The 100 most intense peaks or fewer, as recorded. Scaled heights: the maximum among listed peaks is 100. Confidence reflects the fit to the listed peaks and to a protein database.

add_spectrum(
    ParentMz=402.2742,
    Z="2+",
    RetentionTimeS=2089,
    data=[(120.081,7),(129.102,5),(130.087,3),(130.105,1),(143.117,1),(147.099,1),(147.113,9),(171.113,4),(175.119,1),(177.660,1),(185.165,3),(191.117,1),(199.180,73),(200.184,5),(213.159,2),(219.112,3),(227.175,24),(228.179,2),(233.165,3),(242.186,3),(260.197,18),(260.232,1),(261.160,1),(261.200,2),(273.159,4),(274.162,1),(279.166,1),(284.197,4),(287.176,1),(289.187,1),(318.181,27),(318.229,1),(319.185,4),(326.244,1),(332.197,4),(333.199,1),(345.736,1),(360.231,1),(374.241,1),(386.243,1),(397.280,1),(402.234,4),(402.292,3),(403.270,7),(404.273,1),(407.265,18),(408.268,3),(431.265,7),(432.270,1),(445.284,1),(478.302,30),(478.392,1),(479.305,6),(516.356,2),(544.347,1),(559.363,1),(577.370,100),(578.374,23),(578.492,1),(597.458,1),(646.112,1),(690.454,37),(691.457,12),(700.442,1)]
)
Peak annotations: imm. F = 120.081 | y1-H2O = 129.102 | y1-NH3 = 130.087 | y1-H2O+i = 130.105 | internal-VA-CO = 143.117 | y1 = 147.113 | internal-VA = 171.113 | internal-LV-CO = 185.165 | internal-AF-CO = 191.117 | a2 = 199.180 | a2+i = 200.184 | internal-LV = 213.159 | internal-AF = 219.112 | b2 = 227.175 | b2+i = 228.179 | internal-FL-CO = 233.165 | y2-H2O = 242.186 | y2 = 260.197 | internal-FL = 261.160 | y2+i = 261.200 | internal-LVA = 284.197 | y5(2+) = 289.187 | internal-VAF = 318.181 | internal-VAF+i = 319.185 | b3 = 326.244 | internal-AFL = 332.197 | internal-AFL+i = 333.199 | b4 = 397.280 | y3 = 407.265 | y3+i = 408.268 | internal-LVAF = 431.265 | internal-LVAF+i = 432.270 | y4 = 478.302 | y4+i = 479.305 | a5 = 516.356 | b5 = 544.347 | y5 = 577.370 | y5+i = 578.374 | y6 = 690.454 | y6+i = 691.457
Candidate peptides:
1. LLVAFLK (prob. 99%)
Calculated mass: 802.5317 Da | Share of listed intensity explained: 93% | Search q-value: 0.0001 | Organism: Akkermansia muciniphila | Measured neutral mass: 802.534 Da | Stretches of unproven order: none

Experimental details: Material from Akkermansia muciniphila ATCC BAA-835 was analysed. The sample: strain: MucT (ATCC BAA-835); material: cells; medium: basal medium; treatment: vehicle control; time: 12 h. Protease: trypsin. Mass spectrometer: Orbitrap Exploris 480. Fragmentation method: HCD.